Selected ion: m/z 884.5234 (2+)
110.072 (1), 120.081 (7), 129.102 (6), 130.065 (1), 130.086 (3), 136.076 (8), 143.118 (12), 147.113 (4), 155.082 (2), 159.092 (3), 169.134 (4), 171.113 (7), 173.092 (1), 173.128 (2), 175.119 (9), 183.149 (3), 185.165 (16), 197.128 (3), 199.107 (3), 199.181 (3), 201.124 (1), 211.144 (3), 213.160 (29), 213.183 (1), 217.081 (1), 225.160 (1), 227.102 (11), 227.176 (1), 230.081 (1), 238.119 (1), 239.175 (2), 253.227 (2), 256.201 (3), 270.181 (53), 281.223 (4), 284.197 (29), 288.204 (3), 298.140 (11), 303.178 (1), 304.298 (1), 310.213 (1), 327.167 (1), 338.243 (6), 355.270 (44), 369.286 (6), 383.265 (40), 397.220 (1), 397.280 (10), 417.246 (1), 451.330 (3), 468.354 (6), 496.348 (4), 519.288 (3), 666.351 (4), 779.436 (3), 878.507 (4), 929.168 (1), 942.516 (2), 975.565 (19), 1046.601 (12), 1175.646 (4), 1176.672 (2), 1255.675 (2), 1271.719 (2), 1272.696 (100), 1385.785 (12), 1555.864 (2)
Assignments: 1272.70 = y_12, 270.18 = b_3, 355.27 = a_4, 383.27 = b_4, 284.20 = internal-LGI, 213.16 = b_2, 975.57 = y_9, 185.17 = a_2, 143.12 = internal-LG-CO, 1385.79 = y_13, 1046.60 = y_10, 227.10 = internal-PQ[Deamidated], 298.14 = internal-PQ[Deamidated]A, 397.28 = internal-LGII, 175.12 = y_1, 120.08 = imm F, 171.11 = internal-LG, 468.35 = a_5, 666.35 = y_6, 1175.65 = y_11, 496.35 = b_5, 878.51 = y_8, 169.13 = internal-PV-CO, 519.29 = y_5, 779.44 = y_7, 183.15 = internal-IP-CO, 199.11 = internal-PQ[Deamidated]-CO, 211.14 = internal-IP, 197.13 = internal-PV, 199.18 = internal-II-CO, 173.13 = internal-TV-CO, 1555.86 = y_15, 1255.68 = y_12-NH3, 310.21 = internal-PVL, 227.18 = internal-II, 201.12 = internal-TV
Rank 1: VLGIIPQ[Deamidated]APVLFSGTVR (very high)
Modified residues: deamidation on Q7; Monoisotopic mass: 1767.0295 Da; Precursor error: +1.6 ppm; Explained intensity: 86%; Neutral mass: 1767.032 Da

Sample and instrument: Cleaved with trypsin. Acquisition instrument: Q Exactive.